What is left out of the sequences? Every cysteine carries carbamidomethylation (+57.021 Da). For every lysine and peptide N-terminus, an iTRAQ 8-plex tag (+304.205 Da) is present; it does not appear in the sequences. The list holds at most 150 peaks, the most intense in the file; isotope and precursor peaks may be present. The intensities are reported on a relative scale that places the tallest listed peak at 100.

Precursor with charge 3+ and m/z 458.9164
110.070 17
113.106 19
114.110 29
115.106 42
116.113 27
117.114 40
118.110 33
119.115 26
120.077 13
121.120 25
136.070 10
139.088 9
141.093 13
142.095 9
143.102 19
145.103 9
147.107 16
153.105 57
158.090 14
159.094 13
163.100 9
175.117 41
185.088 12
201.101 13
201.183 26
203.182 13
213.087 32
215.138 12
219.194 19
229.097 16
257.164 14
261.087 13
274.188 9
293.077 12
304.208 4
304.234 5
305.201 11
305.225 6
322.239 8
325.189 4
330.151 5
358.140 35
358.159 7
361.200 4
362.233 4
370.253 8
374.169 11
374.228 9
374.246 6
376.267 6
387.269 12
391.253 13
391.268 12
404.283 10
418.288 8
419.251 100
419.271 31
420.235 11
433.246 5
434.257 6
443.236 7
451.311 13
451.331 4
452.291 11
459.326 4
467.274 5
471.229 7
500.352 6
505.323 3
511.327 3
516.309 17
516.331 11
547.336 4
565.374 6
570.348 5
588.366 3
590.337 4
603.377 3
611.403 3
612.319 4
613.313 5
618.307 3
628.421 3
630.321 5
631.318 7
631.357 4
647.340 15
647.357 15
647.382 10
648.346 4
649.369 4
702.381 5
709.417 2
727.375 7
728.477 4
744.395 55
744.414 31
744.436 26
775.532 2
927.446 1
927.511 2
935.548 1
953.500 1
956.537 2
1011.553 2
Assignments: 175.117 -> y1, 274.188 -> y2, 387.269 -> y3, 647.357 -> y5, 744.414 -> y6, 419.251 -> b1, 516.309 -> b2, 158.090 -> y1-NH3, 257.164 -> y2-NH3, 630.321 -> y5-NH3, 727.375 -> y6-NH3, 613.313 -> b3-H2O, 391.268 -> a1, 471.229 -> internal PMEL, 113.106 -> reporter, 114.110 -> reporter, 115.106 -> reporter, 116.113 -> reporter, 117.114 -> reporter, 118.110 -> reporter, 119.115 -> reporter, 121.120 -> reporter
Top hit: NPDPMELVR (prob. 99%)
Formula: C52[13C]7H99N16[15N]O18S; Calculated monoisotopic mass: 1373.7280 Da; Bonds covered: 7 of 8; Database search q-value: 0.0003; Neutral mass: 1373.727 Da; Residues the ladder does not order: M5-E6

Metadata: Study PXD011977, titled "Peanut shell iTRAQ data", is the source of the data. Sampled organism(s): Arachis hypogaea. The sample: run type: fraction series; material: shell; extract: high-pH reversed-phase peptide fraction; itraq channels: mixed treatment conditions. The sample was digested using trypsin. Which instrument? TripleTOF 5600.